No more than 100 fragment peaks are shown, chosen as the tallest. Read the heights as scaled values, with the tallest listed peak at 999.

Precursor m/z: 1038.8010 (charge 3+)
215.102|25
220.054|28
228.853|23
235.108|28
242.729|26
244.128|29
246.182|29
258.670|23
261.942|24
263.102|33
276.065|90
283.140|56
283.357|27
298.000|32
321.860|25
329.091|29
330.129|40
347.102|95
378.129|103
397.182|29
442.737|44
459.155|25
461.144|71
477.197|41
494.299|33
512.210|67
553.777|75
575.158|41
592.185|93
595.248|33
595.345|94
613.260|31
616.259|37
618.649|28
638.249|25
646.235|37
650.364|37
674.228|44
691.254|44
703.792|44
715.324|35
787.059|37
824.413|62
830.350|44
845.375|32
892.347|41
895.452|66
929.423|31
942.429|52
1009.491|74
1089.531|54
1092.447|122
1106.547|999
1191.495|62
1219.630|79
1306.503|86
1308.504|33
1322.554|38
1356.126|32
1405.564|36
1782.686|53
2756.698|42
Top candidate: C[Carbamidomethyl]DANMVGDKEADVDFDIIPNANDTFTVK
Chance of being right: 99%
Modifications: carbamidomethylation on C1; Matched intensity: 70%; Backbone bonds with an ion: 16 of 27; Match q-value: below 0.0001; Order not fixed by the main ion series: C1-D2, G7-D12, D14-D16, N22-D23, F25-T26, V27-K28
Annotation:
ion	m/z
internal-DV	215.102
internal-DF-CO	235.108
internal-DK	244.128
y2+	246.182
internal-DF	263.102
b2+	276.065
internal-PNA	283.140
b3-H2O+	329.091
internal-DVD	330.129
b3+	347.102
internal-DFD	378.129
internal-PNAN	397.182
b4+	461.144
internal-DVDF	477.197
y4+	494.299
internal-PNAND	512.210
y10++	553.777
b5-NH3+	575.158
b5+	592.185
y5+	595.345
internal-PNANDT	613.260
b6-NH3+	674.228
b6+	691.254
y7+	824.413
y8+	895.452
y9+	1009.491
y10+	1106.547
y11+	1219.630
b12+	1306.503
b13+	1405.564
b16+	1782.686

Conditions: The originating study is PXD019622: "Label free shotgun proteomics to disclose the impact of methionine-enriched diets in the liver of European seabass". Material from Dicentrarchus labrax was analysed. Experimental condition: material: liver; time: 85 days of feeding. The sample was digested using trypsin. Instrument for these spectra: Q Exactive.